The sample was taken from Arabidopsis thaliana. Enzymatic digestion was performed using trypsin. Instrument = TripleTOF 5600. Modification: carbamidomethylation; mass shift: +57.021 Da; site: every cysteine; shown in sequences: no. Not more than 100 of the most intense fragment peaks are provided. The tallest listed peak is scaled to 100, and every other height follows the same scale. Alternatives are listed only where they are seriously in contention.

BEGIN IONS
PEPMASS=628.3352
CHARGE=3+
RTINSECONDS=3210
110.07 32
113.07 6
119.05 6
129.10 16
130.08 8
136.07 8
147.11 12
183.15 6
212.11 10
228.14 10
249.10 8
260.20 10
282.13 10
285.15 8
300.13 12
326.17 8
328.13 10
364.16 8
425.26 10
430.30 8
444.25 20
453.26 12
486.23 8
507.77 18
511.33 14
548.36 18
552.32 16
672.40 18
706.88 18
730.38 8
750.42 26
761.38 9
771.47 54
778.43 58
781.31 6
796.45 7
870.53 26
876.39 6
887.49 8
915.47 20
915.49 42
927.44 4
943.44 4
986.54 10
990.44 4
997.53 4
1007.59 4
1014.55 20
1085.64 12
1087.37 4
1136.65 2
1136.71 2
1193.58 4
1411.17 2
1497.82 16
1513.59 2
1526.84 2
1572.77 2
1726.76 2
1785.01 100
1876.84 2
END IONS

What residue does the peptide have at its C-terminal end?
The residue is lysine (K).

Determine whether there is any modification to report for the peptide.
Yes. What should be reported: phosphorylation on S2.

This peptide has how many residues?
Residues: 16.

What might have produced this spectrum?
NS(ph)LRVPEHVVQNGIIK
Posterior probability: 99%

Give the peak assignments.
110.07 -> H immonium; 147.11 -> y1; 260.20 -> y2; 300.13 -> internal-QNG; 326.17 -> internal-VPE; 364.16 -> internal-PEH; 430.30 -> y4; 453.26 -> b4-H3PO4; 507.77 -> b9-H3PO4^2; 552.32 -> b5-H3PO4; 672.40 -> y6; 706.88 -> b13-H3PO4^2; 771.47 -> y7; 778.43 -> b7-H3PO4; 870.53 -> y8; 876.39 -> b7; 915.47 -> b8-H3PO4; 1007.59 -> y9; 1014.55 -> b9-H3PO4; 1136.65 -> y10; 1193.58 -> b10-H2O

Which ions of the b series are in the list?
b7.

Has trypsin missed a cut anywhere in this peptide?
1 altogether: after R4.

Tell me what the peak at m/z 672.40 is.
It is y6 at m/z 672.40: the last 6 residues (QNGIIK), charge 1+.